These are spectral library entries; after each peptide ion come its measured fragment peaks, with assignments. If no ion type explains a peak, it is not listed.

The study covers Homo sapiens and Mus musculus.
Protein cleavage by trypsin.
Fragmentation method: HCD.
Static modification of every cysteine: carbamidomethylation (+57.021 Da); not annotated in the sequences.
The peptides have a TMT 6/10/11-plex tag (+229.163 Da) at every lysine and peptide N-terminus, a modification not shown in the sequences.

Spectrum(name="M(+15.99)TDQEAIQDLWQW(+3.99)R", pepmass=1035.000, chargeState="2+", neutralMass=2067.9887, mz=[158.0921, 159.0914, 175.1187, 230.1699, 348.1667, 357.1772, 365.1937, 377.2057, 414.2549, 476.2256, 478.2556, 493.2520, 529.2823, 593.2820, 657.3400, 662.3040, 679.3309, 721.3377, 775.3859, 786.3814, 792.4139, 850.3807, 857.4191, 890.4120, 907.4413, 921.4177, 970.5016, 1003.0008, 1018.4784, 1098.5569, 1148.5820, 1213.5869, 1219.6183, 1277.5869, 1326.6705, 1348.6611, 1458.7140, 1459.6969, 1476.7203, 1512.7510, 1574.7213, 1591.7472, 1692.7894], intensity=[28, 65, 133, 267, 118, 48, 37, 42, 44, 25, 11, 46, 375, 41, 68, 50, 65, 15, 17, 142, 449, 24, 166, 16, 48, 43, 101, 999, 12, 41, 42, 193, 97, 23, 51, 46, 23, 46, 163, 16, 13, 112, 59], label=["y1-NH3", "immonium W", "y1", "whole tag", "y2-NH3", "internal IQD", "y2", "b1", "b2-CH4SO", "y3-NH3", "b2", "y3", "b3-CH4SO", "b3", "b4-CH4SO", "y4-NH3", "y4", "b4", "y5-NH3", "b5-CH4SO", "y5", "b5", "b6-CH4SO", "y6-NH3", "y6", "b6", "b7-CH4SO", "p-CH4SO²⁺", "y7-NH3", "b8-CH4SO", "y8", "b9-CH4SO", "y9", "b9", "b10-CH4SO", "y10", "y11-H2O", "y11-NH3", "y11", "b11-CH4SO", "y12-NH3", "y12", "y13"])
Match probability: 0.90

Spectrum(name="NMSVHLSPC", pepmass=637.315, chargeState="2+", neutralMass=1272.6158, mz=[110.0710, 133.0430, 157.0968, 179.0482, 185.0917, 201.1231, 223.1547, 230.1699, 251.1504, 276.1009, 320.1699, 338.1828, 344.2131, 363.1331, 399.7099, 447.2592, 456.2513, 475.2535, 490.7628, 499.7679, 534.2899, 544.2762, 562.2849, 633.3575, 643.3419, 661.3526, 712.3468, 770.4170, 798.4103, 883.5016, 911.4924, 970.5362, 980.5143, 998.5270], intensity=[405, 20, 63, 368, 71, 21, 20, 652, 45, 999, 20, 29, 92, 156, 386, 44, 60, 116, 59, 96, 49, 54, 452, 195, 140, 939, 39, 154, 405, 37, 113, 31, 32, 62], label=["immonium H", "immonium C(cam)", "internal SP-CO", "y1", "internal SP", "internal LS", "internal HL-CO", "whole tag", "internal HL", "y2", "internal HLS-H2O", "internal HLS", "b1", "y3", "b5²⁺", "a2", "b6²⁺", "b2", "b7-H2O²⁺", "b7²⁺", "a3", "b3-H2O", "b3", "a4", "b4-H2O", "b4", "y6", "a5", "b5", "a6", "b6", "a7", "b7-H2O", "b7"])
Match probability: 0.99

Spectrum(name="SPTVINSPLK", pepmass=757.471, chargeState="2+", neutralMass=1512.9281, mz=[185.0919, 199.1072, 230.1698, 280.1651, 289.2072, 298.1758, 317.2026, 376.2769, 487.3050, 515.3031, 586.4100, 596.3641, 614.3745, 673.4520, 727.4584, 748.4698, 748.9655, 787.4901, 841.4959, 900.5717, 928.5373, 1197.7471], intensity=[23, 51, 999, 73, 222, 48, 358, 408, 42, 119, 362, 32, 233, 233, 103, 53, 58, 240, 97, 159, 87, 179], label=["internal SP", "internal PT", "whole tag", "internal PTV-H2O", "a1", "internal PTV", "b1", "y1", "a3", "b3", "y3", "b4-H2O", "b4", "y4", "b5", "p-H2O²⁺", "p-NH3²⁺", "y5", "b6", "y6", "b7", "y9"])
Match probability: 0.99

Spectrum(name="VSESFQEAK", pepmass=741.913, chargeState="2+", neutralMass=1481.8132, mz=[120.0807, 217.0818, 230.1698, 276.1346, 286.1041, 301.2436, 304.1140, 329.2385, 376.2756, 388.2760, 405.1745, 416.2709, 447.3127, 517.3185, 527.3012, 545.3135, 558.3445, 576.3552, 604.3522, 614.3361, 632.3452, 686.4030, 687.3885, 704.4131, 732.9081, 733.3981, 751.4166, 761.4009, 779.4136, 851.4816, 879.4747, 889.4632, 907.4711, 938.5127, 1008.5211, 1036.5135, 1049.5370, 1050.5214, 1067.5582, 1107.5477, 1136.5804, 1137.5619, 1154.5892], intensity=[15, 11, 999, 14, 13, 243, 18, 233, 273, 20, 12, 97, 232, 64, 12, 160, 20, 109, 38, 24, 151, 16, 34, 85, 60, 77, 64, 25, 82, 61, 35, 14, 111, 91, 37, 121, 10, 17, 34, 57, 13, 14, 164], label=["immonium F", "internal SE", "whole tag", "internal FQ", "internal SES-H2O", "a1", "internal SES", "b1", "y1", "a2", "internal FQE", "b2", "y2", "a3", "b3-H2O", "b3", "y3-H2O", "y3", "a4", "b4-H2O", "b4", "y4-H2O", "y4-NH3", "y4", "p-H2O²⁺", "p-NH3²⁺", "a5", "b5-H2O", "b5", "y5", "a6", "b6-H2O", "b6", "y6", "a7", "b7", "y7-H2O", "y7-NH3", "y7", "b8", "y8-H2O", "y8-NH3", "y8"])
Match probability: 0.99